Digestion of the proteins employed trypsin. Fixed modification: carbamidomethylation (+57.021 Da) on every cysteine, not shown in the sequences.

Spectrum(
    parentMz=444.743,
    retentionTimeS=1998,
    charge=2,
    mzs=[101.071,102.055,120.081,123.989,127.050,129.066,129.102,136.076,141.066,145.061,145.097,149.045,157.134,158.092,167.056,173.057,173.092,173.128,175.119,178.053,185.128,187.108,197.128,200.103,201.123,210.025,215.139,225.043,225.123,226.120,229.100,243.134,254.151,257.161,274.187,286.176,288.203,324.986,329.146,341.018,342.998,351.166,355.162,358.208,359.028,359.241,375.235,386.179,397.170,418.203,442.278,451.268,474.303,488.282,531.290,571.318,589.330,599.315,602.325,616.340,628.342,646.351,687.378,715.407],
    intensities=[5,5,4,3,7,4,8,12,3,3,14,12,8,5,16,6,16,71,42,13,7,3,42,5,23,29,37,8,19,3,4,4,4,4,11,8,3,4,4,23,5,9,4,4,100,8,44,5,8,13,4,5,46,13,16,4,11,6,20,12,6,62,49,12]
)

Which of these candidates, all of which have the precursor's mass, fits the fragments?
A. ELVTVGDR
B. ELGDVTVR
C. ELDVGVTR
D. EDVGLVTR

The answer is B. Number of matched b and y ions: 3 for A, 7 for B, 4 for C and 2 for D.

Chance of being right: 99%
Marked peaks:
mz,ion
102.055,a1
158.092,y1-NH3
175.119,y1
215.139,a2
225.123,b2-H2O
243.134,b2
257.161,y2-NH3
274.187,y2
358.208,y3-NH3
375.235,y3
397.170,b4-H2O
474.303,y4
571.318,y5-H2O
589.330,y5
628.342,y6-H2O
646.351,y6
Likely co-fragmented peptide: TALALGADR (2+), giving b2 173.092, b3 286.176, y4 418.203, y5 531.290, y6 602.325, y7 715.407